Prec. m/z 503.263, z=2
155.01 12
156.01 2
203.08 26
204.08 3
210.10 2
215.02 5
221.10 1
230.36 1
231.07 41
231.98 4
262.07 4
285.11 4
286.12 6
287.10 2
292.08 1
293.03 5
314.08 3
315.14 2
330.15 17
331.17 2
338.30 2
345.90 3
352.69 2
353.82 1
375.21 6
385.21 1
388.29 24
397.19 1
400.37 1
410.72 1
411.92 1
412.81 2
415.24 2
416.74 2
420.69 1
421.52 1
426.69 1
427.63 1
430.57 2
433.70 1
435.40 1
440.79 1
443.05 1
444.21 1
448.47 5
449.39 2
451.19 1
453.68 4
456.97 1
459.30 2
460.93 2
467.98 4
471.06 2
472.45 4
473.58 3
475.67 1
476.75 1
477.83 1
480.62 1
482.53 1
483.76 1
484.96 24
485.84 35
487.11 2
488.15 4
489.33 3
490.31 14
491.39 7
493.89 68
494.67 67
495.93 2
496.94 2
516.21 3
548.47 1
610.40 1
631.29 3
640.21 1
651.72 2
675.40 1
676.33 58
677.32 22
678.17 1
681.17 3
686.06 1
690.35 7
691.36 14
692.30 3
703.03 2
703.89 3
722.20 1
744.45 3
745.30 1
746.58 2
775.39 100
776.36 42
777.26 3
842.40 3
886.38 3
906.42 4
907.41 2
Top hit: VMVWDLSR - 99%
Formula: C45H72N12O12S; Calculated mass: 1004.5113 Da; Explained intensity: 58%; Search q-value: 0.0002; Source protein: Histone-binding protein RBBP4-like N-terminal domain-containing protein (CHLRE_12g523200v5, A8J5R1); Location: 343-350; Protein's organism: Chlamydomonas reinhardtii; Neutral mass: 1004.511 Da
Ion assignments: 775.39 is y6, 493.89 is precursor-H2O^2, 676.33 is y5, 776.36 is y6 isotope, 231.07 is b2, 203.08 is a2, 388.29 is y6^2, 677.32 is y5 isotope, 330.15 is b3, 490.31 is y4, 375.21 is y3, 262.07 is y2, 453.68 is y7^2, 906.42 is y7, 744.45 is b6, 516.21 is b4, 631.29 is b5, 907.41 is y7 isotope, 745.30 is b6 isotope

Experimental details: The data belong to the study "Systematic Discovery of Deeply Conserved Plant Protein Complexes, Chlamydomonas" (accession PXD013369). Sample source (organism): Chlamydomonas reinhardtii. Enzymatic digestion was performed using trypsin. MS2 resolution: low (0.5 m/z tolerance).